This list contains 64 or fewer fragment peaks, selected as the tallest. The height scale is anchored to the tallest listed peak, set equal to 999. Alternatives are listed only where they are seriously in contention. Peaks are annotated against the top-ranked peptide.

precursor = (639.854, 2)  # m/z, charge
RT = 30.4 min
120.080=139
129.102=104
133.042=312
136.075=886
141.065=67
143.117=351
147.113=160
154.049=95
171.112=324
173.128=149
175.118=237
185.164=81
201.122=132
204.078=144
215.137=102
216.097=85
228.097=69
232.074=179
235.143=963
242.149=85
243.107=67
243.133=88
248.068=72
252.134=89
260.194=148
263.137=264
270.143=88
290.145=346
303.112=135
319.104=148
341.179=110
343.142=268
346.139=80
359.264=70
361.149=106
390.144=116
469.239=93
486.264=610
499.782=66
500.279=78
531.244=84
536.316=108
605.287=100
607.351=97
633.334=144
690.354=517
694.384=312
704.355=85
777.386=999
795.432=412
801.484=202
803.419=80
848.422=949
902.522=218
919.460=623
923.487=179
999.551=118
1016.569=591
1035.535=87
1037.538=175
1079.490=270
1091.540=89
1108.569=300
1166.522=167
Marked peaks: y1-H2O at 129.102 | imm Y at 136.075 | y1 at 147.113 | a2 at 235.143 | y2 at 260.194 | b2 at 263.137 | y3 at 359.264 | y9-H2O²⁺ at 499.782 | y9-NH3²⁺ at 500.279 | y7 at 801.484 | y8 at 902.522 | y9-NH3 at 999.551 | y9 at 1016.569
First choice: YVNTSNQLVLK
Assignment confidence: 99%
Alternatives: n/a
Monoisotopic mass: 1277.6980 Da
Backbone bonds with an ion: 6 of 10
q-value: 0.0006
From protein: Piwi domain-containing protein (CELE_Y104H12D.2, Q9N5A2)
Protein positions: 137-147
Observed mass: 1277.693 Da
Residues whose order the peaks leave open: Y1-V2, S5-L8

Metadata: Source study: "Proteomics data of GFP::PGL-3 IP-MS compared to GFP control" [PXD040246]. Sampled organism(s): Caenorhabditis elegans. Conditions of this sample: material: embryos; treatment: heat stress (26 °C); extract: GFP-Trap immunoprecipitation. Digestion was done with trypsin. Instrument used: Orbitrap Exploris 480. Fragmentation used: HCD.